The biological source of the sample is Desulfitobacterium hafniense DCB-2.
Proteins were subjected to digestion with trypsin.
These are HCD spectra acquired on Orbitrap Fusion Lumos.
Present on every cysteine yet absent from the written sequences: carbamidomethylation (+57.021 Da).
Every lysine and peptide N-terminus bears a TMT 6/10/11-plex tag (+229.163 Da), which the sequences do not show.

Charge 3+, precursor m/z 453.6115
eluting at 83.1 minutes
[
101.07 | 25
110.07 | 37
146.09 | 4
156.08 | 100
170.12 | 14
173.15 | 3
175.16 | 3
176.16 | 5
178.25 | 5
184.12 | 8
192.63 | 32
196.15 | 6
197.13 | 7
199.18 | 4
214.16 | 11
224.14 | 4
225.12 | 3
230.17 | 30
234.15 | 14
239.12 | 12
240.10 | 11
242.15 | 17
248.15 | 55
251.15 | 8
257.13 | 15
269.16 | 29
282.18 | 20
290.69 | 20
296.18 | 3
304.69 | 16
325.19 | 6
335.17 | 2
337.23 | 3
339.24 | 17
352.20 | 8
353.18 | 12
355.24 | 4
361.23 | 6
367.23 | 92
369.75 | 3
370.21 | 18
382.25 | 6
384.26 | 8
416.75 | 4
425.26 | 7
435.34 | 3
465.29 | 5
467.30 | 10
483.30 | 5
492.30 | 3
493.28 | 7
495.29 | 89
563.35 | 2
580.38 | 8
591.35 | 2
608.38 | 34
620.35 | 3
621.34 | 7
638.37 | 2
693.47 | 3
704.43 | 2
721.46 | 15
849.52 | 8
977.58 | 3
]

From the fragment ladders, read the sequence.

A neutral mass of 1357.813 Da follows from the precursor at m/z 453.6115 with charge 3+.

y ions in order from the C-terminus, measured from water plus a proton (19.018):
y1 156.08: +137.06 = H
y2 269.16: +113.08 = L/I
y3 382.25: +113.09 = L/I
y5 638.37: +256.12 = a mass that would fit Q + Q
Between the last y ion and the whole peptide (MH+): 720.45 = a gap (residues unknown)

b fragments, read from the N-terminus, starting with one proton (1.007):
b1 367.23: +366.22 = H with the terminal +229.16
b2 495.29: +128.06 = Q
b3 608.38: +113.09 = L/I
b4 721.46: +113.08 = L/I
b5 849.52: +128.06 = Q
b6 977.58: +128.06 = Q
What remains between the final b ion and the whole peptide (MH+, less water)? 363.23 = a gap (residues unknown)

Matched to HQLLQQILH, 1357.803 Da calc. The steps do not tell L from I, so the letters chosen there are not shown by the ladders.

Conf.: 0.99
Labelled peaks: imm Q 101.07 | imm H 110.07 | y1 156.08 | b1++ 184.12 | int. QL-CO 214.16 | intact tag 230.17 | int. QL 242.15 | b2++ 248.15 | y2-H2O 251.15 | int. QQ 257.13 | y2 269.16 | b3-NH3++ 296.18 | b3++ 304.69 | a1 339.24 | int. QLL 355.24 | b4++ 361.23 | b1 367.23 | int. LQQ 370.21 | y3 382.25 | b5-NH3++ 416.75 | b5++ 425.26 | a2 467.30 | int. QLLQ 483.30 | y4-H2O 492.30 | y4-NH3 493.28 | b2 495.29 | a3 580.38 | b3-NH3 591.35 | b3 608.38 | y5-NH3 621.34 | y5 638.37 | a4 693.47 | b4-NH3 704.43 | b4 721.46 | b5 849.52 | b6 977.58